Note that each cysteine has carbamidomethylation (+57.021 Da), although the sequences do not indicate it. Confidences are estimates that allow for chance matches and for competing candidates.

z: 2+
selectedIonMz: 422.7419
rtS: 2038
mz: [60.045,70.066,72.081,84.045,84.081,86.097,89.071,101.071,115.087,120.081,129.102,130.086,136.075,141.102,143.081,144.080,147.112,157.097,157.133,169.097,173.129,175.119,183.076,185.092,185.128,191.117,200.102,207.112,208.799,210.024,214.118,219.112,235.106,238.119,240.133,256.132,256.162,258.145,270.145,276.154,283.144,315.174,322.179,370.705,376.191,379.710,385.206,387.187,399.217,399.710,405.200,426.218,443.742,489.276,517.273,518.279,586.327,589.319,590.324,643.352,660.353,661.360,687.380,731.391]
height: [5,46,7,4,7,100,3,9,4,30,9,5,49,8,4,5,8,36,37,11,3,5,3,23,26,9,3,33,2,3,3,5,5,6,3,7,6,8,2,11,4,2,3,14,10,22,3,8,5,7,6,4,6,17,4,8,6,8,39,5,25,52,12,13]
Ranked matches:
1. LAAALEEK	almost certain
Elemental formula: C37H65N9O13
Theoretical neutral mass: 843.4702 Da
Backbone bonds with an ion: 7 of 7
Protein match: Large ribosomal subunit protein uL10 (rplJ, A0A9R0U627)
Protein's organism: Amycolatopsis mediterranei
Neutral mass: 843.469 Da
Stretches of unproven order: none
What each peak is: 84.045: Imm-E-H2O, 84.081: Imm-K-NH3, 86.097: Imm-L/I, 129.102: y1-H2O, 130.086: y1-NH3, 147.112: y1, 157.133: a2, 185.128: b2, 214.118: int(AAA), 256.162: b3, 258.145: y2-H2O, 276.154: y2, 385.206: int(AALE), 387.187: y3-H2O, 405.200: y3, 518.279: y4, 589.319: y5, 660.353: y6, 731.391: y7

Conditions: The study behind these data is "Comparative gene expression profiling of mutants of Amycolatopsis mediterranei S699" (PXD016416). Species sampled: Amycolatopsis mediterranei S699. Conditions of this sample: material: cells. Enzyme: trypsin. Measured on Q Exactive.